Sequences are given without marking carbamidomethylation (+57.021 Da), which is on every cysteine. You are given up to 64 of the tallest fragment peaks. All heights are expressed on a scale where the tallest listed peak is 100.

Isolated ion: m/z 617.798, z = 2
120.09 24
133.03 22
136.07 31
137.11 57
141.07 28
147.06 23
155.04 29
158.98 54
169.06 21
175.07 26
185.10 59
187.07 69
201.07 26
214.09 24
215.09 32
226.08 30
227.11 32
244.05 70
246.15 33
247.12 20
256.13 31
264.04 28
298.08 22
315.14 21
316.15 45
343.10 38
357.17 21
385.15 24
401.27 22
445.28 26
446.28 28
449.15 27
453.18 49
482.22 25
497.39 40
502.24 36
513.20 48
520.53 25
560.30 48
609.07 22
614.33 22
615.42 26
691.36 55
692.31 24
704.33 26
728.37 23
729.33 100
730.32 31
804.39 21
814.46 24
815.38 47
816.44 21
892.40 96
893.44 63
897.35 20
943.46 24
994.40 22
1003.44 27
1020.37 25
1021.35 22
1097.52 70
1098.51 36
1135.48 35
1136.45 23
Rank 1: VDQYLYHMR[+10.0083] (99%)
PTMs: a heavy SILAC label on R9
Formula: C49[13C]6H81N11[15N]4O15S
Calculated monoisotopic mass: 1233.5840 Da
Backbone bonds with an ion: 7 of 8
Protein match: Hexokinase-2 (HK2, P52789)
Protein positions: 22-30
Residues the ladder does not order: L5-Y6
What each peak is:
120.09 24 ?
133.03 22 ?
136.07 31 immonium Y
137.11 57 ?
141.07 28 ?
147.06 23 ?
155.04 29 ?
158.98 54 ?
169.06 21 ?
175.07 26 ?
185.10 59 y1
187.07 69 a2
201.07 26 ?
214.09 24 ?
215.09 32 b2
226.08 30 ?
227.11 32 ?
244.05 70 ?
246.15 33 ?
247.12 20 ?
256.13 31 ?
264.04 28 ?
298.08 22 y2-H2O
315.14 21 a3
316.15 45 y2
343.10 38 b3
357.17 21 ?
385.15 24 ?
401.27 22 ?
445.28 26 ?
446.28 28 ?
449.15 27 ?
453.18 49 y3
482.22 25 ?
497.39 40 ?
502.24 36 ?
513.20 48 ?
520.53 25 ?
560.30 48 ?
609.07 22 parent-H2O 2+
614.33 22 ?
615.42 26 ?
691.36 55 ?
692.31 24 ?
704.33 26 ?
728.37 23 ?
729.33 100 y5
730.32 31 y5 isotope
804.39 21 ?
814.46 24 ?
815.38 47 ?
816.44 21 ?
892.40 96 y6
893.44 63 y6 isotope
897.35 20 ?
943.46 24 ?
994.40 22 ?
1003.44 27 y7-NH3
1020.37 25 y7
1021.35 22 ?
1097.52 70 ?
1098.51 36 ?
1135.48 35 y8
1136.45 23 y8 isotope

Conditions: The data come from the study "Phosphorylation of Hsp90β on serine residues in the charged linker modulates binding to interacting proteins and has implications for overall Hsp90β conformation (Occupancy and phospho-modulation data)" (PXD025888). The sample comes from Homo sapiens. Analysis was carried out on Orbitrap Fusion. Expect fragment mass errors of up to 0.5 m/z.